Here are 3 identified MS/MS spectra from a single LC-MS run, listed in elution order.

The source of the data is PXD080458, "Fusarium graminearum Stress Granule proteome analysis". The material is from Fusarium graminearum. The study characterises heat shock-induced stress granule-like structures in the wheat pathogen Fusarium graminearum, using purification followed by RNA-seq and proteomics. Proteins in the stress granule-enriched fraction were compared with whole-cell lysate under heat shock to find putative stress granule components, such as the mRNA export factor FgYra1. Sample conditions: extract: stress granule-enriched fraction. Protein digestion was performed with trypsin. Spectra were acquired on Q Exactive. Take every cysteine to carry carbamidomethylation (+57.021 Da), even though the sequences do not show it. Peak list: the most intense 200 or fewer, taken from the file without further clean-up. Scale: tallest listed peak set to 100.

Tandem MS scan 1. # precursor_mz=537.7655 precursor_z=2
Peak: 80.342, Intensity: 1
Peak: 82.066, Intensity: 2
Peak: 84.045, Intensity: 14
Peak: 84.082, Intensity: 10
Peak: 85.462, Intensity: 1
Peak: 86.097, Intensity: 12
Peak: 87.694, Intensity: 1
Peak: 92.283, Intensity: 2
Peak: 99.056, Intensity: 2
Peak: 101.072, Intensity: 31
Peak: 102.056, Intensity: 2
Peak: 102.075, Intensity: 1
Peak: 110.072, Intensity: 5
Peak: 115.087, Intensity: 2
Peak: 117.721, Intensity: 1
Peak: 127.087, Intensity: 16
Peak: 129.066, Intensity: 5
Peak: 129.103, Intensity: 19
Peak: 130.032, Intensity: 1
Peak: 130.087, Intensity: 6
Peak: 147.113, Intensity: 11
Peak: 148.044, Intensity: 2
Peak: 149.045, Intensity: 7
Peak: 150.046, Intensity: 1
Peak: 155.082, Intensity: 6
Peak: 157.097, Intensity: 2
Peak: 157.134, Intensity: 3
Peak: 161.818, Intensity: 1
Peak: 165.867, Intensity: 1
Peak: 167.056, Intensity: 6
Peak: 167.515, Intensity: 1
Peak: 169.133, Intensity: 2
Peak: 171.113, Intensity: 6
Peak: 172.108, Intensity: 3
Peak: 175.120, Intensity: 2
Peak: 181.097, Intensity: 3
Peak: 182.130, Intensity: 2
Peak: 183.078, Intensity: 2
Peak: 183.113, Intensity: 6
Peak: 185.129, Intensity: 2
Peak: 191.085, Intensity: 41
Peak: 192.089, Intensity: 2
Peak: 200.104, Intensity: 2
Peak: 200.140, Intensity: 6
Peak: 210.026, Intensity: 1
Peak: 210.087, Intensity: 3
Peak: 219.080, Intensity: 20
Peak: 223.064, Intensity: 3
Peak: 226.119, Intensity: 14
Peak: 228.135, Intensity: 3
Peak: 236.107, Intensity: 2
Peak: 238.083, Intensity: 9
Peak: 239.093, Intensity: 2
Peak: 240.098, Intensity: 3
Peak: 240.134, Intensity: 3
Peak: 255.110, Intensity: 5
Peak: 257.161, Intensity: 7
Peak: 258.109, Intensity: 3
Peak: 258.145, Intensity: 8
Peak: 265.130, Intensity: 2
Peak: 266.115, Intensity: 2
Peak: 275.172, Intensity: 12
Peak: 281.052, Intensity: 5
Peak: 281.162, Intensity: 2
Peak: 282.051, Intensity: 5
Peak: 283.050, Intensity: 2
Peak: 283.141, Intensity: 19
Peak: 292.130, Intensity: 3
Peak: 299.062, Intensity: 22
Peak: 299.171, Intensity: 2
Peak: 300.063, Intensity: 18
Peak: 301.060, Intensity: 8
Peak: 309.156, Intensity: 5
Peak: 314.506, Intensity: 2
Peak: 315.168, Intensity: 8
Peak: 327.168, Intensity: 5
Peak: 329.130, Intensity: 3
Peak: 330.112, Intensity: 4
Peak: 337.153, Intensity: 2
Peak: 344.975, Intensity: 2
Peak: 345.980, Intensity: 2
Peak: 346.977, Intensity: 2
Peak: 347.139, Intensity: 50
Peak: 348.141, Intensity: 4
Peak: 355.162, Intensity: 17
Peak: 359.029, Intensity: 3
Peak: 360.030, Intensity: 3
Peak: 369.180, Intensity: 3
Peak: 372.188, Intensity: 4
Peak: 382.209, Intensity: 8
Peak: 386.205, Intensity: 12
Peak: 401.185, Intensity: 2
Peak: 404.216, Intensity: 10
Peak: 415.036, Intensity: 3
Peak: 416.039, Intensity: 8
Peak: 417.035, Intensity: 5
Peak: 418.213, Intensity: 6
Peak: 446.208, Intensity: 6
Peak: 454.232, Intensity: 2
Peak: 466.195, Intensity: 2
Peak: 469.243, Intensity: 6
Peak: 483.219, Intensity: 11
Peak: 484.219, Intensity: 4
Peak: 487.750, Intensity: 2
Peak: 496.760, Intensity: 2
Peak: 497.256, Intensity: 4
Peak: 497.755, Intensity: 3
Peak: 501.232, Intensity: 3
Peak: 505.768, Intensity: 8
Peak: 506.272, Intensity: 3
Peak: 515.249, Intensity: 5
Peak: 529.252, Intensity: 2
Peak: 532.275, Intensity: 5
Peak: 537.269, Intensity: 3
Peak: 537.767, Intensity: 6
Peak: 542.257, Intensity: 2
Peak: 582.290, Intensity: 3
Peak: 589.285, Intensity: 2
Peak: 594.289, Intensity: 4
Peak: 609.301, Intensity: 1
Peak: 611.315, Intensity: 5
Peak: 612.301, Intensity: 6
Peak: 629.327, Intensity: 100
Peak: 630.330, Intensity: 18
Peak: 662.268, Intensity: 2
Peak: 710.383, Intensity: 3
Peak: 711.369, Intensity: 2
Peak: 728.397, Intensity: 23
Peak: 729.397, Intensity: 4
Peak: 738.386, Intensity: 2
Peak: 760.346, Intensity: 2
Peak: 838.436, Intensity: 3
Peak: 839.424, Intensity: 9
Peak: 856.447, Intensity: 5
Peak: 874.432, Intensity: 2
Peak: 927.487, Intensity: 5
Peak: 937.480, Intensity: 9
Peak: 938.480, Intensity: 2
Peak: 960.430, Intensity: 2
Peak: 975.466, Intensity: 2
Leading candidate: M[Oxidation]AQVPQEQK (prob. 99%)
Measured neutral mass: 1073.516 Da
Fragment matches:
84.05  imm(E-H2O)
84.08  imm(K-NH3)
101.07  imm(Q)
102.06  imm(E)
102.08  imm(Q) iso1
129.10  y1-H2O+
130.09  y1-NH3+
147.11  y1+
155.08  b2-CH4SO+
172.11  int(AQ-CO)
191.09  a2+
192.09  a2+ iso1
200.10  int(AQ)
200.14  int(QV-CO)
219.08  b2+
226.12  int(PQ)
228.14  int(QV)
240.10  int(QE-H2O)
257.16  y2-H2O+
258.11  int(QE)
258.15  y2-NH3+
275.17  y2+
283.14  b3-CH4SO+
299.17  int(AQV)
315.17  y5++
329.13  b3-H2O+
330.11  b3-NH3+
337.15  int(PQE-H2O)
347.14  b3+
348.14  b3+ iso1
355.16  int(PQE)
382.21  b4-CH4SO+
386.21  y3-H2O+
404.22  y3+
418.21  a4+
446.21  b4+
454.23  int(VPQE)
483.22  int(PQEQ)
484.22  int(PQEQ) iso1
505.77  precursor-CH4SO++
506.27  precursor-CH4SO++ iso1
515.25  y4-NH3+
529.25  precursor-NH3++
532.28  y4+
537.77  precursor++
611.32  y5-H2O+
612.30  y5-NH3+
629.33  y5+
630.33  y5+ iso1
710.38  y6-H2O+
711.37  y6-NH3+
728.40  y6+
729.40  y6+ iso1
838.44  y7-H2O+
839.42  y7-NH3+
856.45  y7+
927.49  y8+

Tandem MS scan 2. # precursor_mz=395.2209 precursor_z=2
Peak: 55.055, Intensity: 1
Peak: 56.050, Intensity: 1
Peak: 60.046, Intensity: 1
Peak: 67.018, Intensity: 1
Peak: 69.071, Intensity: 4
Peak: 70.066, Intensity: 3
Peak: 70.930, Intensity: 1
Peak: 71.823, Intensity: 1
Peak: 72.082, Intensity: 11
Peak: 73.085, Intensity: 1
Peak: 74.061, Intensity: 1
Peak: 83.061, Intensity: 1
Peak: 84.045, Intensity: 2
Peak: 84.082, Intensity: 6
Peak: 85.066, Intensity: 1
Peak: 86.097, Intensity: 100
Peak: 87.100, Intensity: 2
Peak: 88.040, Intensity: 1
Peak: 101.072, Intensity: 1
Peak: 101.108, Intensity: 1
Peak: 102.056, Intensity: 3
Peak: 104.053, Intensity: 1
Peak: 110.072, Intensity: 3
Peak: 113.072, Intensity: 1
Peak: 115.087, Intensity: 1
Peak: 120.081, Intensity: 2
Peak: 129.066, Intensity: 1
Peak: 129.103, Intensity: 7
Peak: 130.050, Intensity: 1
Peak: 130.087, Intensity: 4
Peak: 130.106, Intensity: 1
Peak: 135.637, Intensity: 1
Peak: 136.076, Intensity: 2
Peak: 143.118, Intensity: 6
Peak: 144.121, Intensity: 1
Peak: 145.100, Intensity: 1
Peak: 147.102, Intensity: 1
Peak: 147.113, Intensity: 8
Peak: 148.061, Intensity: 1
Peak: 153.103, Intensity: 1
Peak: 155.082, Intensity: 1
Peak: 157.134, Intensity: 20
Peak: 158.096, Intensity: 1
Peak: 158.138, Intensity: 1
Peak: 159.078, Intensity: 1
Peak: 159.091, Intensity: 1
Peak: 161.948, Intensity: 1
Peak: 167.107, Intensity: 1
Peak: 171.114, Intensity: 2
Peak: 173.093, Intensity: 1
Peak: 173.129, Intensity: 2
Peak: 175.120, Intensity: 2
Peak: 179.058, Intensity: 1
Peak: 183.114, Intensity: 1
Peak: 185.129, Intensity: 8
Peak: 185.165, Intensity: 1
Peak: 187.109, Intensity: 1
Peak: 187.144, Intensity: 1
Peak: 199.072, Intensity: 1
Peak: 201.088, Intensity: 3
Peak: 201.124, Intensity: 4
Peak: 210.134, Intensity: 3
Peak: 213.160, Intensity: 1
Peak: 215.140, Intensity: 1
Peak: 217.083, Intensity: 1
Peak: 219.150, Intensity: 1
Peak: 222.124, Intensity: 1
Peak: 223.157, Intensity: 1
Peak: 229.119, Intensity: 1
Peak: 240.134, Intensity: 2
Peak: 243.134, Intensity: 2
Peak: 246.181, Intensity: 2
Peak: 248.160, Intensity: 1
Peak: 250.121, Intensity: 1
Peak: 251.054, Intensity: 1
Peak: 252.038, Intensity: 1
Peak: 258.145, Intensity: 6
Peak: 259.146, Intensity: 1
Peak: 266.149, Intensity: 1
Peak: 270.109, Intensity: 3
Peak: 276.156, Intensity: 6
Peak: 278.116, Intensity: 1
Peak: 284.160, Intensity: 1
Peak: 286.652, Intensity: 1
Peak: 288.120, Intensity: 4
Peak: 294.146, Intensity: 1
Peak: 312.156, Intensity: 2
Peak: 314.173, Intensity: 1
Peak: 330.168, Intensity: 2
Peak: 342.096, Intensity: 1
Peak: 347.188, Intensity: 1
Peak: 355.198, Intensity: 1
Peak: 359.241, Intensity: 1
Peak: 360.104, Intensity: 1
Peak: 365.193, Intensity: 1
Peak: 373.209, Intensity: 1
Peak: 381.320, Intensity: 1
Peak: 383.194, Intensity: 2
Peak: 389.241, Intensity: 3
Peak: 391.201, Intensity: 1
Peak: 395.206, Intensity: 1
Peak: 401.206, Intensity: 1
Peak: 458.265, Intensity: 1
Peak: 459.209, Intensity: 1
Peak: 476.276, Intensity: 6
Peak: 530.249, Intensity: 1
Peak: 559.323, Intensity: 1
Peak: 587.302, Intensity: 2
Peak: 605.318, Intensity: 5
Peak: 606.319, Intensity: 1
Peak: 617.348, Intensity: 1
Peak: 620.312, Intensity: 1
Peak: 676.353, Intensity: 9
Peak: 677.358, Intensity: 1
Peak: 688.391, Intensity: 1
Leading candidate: IAESLEK (prob. 99%)
Measured neutral mass: 788.427 Da
Fragment matches:
60.05  imm(S)
84.05  imm(E-H2O)
84.08  imm(K-NH3)
86.10  imm(L/I)
87.10  imm(L/I) iso1
101.11  imm(K)
102.06  imm(E)
129.10  y1-H2O+
130.09  y1-NH3+
130.11  y1-H2O+ iso1
147.11  y1+
157.13  a2+
158.14  a2+ iso1
173.09  int(AE-CO)
173.13  int(SL-CO)
183.11  int(SL-H2O)
185.13  b2+
199.07  int(ES-H2O)
201.09  int(AE)
201.12  int(SL)
215.14  int(LE-CO)
217.08  int(ES)
243.13  int(LE)
258.15  y2-H2O+
259.15  y2-H2O+ iso1
270.11  int(AES-H2O)
276.16  y2+
288.12  int(AES)
314.17  b3+
330.17  y6-NH3++
373.21  a4+
383.19  b4-H2O+
389.24  y3+
401.21  b4+
458.27  y4-H2O+
459.21  int(ESLE)
476.28  y4+
587.30  y5-H2O+
605.32  y5+
606.32  y5+ iso1
676.35  y6+
677.36  y6+ iso1

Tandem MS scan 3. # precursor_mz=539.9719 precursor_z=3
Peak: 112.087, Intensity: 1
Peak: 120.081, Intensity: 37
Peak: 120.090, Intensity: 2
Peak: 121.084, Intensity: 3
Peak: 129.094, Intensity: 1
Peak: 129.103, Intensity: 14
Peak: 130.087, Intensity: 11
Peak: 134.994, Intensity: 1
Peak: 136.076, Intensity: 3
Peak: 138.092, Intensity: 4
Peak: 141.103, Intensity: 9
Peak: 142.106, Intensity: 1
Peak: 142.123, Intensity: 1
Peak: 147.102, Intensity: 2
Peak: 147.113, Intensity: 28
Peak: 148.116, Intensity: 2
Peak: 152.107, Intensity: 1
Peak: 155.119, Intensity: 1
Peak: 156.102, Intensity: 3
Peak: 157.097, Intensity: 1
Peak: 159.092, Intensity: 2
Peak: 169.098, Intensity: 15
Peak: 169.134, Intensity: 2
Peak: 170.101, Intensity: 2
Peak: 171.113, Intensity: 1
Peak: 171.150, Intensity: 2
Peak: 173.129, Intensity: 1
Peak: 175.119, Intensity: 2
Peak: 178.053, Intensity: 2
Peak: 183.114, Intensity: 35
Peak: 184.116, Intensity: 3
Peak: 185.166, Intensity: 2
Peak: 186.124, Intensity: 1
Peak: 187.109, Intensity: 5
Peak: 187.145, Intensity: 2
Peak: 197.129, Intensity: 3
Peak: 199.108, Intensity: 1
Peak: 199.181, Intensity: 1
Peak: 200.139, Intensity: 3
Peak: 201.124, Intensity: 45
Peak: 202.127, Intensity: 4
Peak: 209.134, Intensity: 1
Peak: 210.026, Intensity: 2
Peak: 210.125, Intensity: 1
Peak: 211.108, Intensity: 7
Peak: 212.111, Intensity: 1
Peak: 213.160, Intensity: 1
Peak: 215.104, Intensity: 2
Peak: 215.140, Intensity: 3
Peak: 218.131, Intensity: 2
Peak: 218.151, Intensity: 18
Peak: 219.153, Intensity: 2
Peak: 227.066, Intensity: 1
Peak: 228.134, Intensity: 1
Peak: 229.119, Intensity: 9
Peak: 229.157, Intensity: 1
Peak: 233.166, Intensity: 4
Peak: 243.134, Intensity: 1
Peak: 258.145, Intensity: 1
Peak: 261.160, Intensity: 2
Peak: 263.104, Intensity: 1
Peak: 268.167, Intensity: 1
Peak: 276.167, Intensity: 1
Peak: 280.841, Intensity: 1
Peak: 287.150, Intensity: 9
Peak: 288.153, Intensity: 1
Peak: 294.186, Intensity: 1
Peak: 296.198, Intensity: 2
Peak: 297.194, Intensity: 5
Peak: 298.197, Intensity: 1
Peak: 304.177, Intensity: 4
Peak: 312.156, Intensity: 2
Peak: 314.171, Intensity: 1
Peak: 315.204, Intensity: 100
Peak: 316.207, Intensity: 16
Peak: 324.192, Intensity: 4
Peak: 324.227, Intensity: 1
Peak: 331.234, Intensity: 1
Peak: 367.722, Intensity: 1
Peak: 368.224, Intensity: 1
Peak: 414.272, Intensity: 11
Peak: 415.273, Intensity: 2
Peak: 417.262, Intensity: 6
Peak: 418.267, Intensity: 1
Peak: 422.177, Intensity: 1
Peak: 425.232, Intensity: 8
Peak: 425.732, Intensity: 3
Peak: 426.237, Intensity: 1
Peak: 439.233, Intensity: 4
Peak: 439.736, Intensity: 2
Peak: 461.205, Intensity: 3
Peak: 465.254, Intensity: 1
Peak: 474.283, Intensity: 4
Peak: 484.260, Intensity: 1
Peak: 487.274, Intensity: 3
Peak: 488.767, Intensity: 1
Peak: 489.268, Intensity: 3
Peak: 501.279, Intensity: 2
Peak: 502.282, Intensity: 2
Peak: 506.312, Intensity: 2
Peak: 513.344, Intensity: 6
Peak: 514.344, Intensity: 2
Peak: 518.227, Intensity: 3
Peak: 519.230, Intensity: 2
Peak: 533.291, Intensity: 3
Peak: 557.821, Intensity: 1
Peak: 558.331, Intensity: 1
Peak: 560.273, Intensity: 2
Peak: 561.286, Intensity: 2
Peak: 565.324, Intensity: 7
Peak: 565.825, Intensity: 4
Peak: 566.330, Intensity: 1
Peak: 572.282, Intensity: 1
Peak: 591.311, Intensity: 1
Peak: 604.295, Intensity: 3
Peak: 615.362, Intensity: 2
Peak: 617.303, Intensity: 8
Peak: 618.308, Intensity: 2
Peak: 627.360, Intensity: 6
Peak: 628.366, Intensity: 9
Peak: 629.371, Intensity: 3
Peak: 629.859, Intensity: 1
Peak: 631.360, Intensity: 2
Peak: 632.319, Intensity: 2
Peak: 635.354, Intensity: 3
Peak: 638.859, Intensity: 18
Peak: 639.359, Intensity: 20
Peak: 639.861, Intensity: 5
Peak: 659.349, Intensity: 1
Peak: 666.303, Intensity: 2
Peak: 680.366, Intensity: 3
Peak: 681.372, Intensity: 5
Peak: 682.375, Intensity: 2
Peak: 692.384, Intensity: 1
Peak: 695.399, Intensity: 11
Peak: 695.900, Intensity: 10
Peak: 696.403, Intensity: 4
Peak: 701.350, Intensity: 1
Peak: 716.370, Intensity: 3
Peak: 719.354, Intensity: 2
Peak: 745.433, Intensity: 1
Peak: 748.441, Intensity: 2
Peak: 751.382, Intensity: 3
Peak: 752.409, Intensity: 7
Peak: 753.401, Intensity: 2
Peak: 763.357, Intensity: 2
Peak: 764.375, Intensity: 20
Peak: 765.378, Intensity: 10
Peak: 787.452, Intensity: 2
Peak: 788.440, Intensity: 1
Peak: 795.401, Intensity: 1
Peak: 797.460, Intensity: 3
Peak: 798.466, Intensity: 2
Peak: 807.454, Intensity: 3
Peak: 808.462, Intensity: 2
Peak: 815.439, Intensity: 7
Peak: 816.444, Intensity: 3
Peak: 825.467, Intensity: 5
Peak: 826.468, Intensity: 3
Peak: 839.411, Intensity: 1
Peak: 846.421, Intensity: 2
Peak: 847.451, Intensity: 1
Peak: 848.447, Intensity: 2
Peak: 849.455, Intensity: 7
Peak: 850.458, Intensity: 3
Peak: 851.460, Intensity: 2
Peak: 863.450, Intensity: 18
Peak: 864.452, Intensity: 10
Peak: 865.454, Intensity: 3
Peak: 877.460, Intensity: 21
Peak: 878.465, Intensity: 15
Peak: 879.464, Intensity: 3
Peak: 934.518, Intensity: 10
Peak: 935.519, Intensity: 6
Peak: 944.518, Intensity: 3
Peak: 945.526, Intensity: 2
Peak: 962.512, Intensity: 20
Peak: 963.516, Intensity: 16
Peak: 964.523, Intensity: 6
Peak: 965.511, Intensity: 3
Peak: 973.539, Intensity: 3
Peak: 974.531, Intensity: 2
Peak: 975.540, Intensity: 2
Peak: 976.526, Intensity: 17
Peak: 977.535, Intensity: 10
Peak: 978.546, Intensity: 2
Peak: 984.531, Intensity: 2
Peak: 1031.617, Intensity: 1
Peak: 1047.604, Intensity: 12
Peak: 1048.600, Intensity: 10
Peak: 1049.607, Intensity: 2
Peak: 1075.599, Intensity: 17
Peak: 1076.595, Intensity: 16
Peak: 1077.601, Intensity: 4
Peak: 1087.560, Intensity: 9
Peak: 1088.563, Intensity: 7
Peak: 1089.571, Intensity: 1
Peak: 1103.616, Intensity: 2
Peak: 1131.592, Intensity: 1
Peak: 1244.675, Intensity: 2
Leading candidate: EVIFRPTFDVVPAK (prob. 99%)
Measured neutral mass: 1616.894 Da
Fragment matches:
112.09  imm(R-NH3)
120.08  imm(F)
121.08  imm(F) iso1
129.10  y1-H2O+
130.09  y1-NH3+
141.10  int(PA-CO)
142.11  int(PA-CO) iso1
147.11  y1+
148.12  y1+ iso1
169.10  int(PA)
169.13  int(VP-CO)
170.10  int(PA) iso1
171.11  int(PT-CO)
185.17  int(VI-CO)
187.11  int(DV-CO)
197.13  int(VP)
199.11  int(PT)
200.14  y2-H2O+
201.12  a2+
202.13  a2+ iso1
211.11  b2-H2O+
212.11  b2-H2O+ iso1
213.16  int(VI)
215.10  int(DV)
218.15  y2+
219.15  y2+ iso1
229.12  b2+
233.17  int(IF-CO)
261.16  int(IF)
263.10  int(FD)
268.17  int(VPA)
296.20  int(VVP)
297.19  y3-H2O+
298.20  y3-H2O+ iso1
304.18  int(FR)
314.17  int(DVV)
315.20  y3+
316.21  y3+ iso1
324.19  b3-H2O+
414.27  y4+
415.27  y4+ iso1
417.26  int(IFR)
418.27  int(IFR) iso1
461.21  int(PTFD)
487.27  y9++
489.27  b4+
502.28  int(FRPT)
513.34  y5+
514.34  y5+ iso1
560.27  int(PTFDV)
565.32  y10++
565.83  y10++ iso1
566.33  y10++ iso2
627.36  b5-H2O+
628.37  y6+
629.37  y6+ iso1
629.86  y11-H2O++
638.86  y11++
639.36  y11++ iso1
639.86  y11++ iso2
695.40  y12++
695.90  y12++ iso1
696.40  y12++ iso2
825.47  b7-H2O+
826.47  b7-H2O+ iso1
973.54  y9+
1087.56  b9-H2O+
1088.56  b9-H2O+ iso1
1089.57  b9-H2O+ iso2